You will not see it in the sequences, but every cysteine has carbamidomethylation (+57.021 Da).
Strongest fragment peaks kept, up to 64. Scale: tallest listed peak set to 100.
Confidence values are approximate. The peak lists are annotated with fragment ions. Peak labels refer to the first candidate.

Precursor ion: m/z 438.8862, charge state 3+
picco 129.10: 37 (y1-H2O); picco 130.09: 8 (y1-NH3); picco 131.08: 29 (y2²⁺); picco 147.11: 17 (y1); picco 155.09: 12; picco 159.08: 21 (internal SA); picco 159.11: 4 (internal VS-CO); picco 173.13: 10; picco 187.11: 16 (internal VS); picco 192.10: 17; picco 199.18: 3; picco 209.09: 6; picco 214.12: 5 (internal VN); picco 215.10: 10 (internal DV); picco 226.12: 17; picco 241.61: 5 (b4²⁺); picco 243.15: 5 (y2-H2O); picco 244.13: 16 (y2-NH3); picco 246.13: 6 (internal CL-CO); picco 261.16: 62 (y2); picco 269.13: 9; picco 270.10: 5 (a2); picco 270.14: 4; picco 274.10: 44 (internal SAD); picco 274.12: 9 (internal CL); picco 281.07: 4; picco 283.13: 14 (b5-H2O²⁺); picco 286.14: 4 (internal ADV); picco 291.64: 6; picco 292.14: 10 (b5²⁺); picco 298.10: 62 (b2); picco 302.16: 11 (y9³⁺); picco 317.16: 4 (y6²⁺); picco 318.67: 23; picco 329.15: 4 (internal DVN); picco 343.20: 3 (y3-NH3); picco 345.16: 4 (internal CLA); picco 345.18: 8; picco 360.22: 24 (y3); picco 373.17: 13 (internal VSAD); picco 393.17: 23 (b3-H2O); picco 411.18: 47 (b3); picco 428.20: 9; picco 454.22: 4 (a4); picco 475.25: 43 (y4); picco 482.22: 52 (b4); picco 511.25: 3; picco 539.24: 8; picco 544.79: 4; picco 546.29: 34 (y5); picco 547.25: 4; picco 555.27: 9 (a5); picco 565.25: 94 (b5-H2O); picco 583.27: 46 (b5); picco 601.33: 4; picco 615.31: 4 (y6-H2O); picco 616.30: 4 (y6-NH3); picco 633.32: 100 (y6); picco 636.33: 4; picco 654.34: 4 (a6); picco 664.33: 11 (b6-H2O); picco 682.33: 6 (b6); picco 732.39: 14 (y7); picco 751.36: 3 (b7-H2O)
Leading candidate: HCLATVSADVNK
Posterior probability: 0.99
Competing matches: none in contention
Modifications: only the fixed ones | Chemical formula: C54H91N17O19S | Theoretical neutral mass: 1313.6398 Da | Mass error: -2.3 ppm | Intensity explained: 86% | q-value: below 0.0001

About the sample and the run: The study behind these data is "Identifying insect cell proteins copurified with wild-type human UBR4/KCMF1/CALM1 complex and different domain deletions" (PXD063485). The sample derives from Trichoplusia ni. Sample conditions: strain: High Five cells; material: purified recombinant human UBR4/KCMF1/CALM1 complex with copurified insect proteins; extract: HisTrap affinity and size-exclusion purification. Protease used: trypsin. MS/MS on Orbitrap Exploris 480, fragmentation by HCD.